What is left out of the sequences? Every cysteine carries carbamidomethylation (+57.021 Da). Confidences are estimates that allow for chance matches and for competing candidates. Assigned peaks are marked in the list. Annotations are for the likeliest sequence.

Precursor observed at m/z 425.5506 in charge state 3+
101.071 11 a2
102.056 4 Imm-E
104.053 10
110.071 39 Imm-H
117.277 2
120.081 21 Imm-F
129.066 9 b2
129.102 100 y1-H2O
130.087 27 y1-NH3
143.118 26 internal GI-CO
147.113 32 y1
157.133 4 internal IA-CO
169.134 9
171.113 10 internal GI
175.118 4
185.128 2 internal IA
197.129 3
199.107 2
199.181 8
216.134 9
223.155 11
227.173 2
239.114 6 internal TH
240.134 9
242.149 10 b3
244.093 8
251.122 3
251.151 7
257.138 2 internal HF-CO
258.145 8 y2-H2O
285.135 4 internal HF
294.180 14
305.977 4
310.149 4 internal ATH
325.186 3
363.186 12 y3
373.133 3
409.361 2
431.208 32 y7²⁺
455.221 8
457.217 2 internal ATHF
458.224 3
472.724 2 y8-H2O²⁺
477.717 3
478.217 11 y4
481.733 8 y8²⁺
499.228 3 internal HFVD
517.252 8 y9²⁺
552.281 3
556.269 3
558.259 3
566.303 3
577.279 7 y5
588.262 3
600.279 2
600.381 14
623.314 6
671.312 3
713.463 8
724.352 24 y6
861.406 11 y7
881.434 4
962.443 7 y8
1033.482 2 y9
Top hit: AGIATHFVDSEK
Confidence: 99%
Calculated mass: 1273.6303 Da; Mass error: -0.2 ppm; Intensity explained: 71%; Bonds covered: 9 of 11; Precursor neutral mass: 1273.630 Da; Residues the ladder does not order: A1-G2, S10-E11

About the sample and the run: Sampled organism(s): Homo sapiens. Sample conditions: run type: fraction series; material: kidney cortex biopsy, pooled; fraction: gel slice 15. Proteolysis was carried out with trypsin. MS/MS acquired on Q Exactive HF.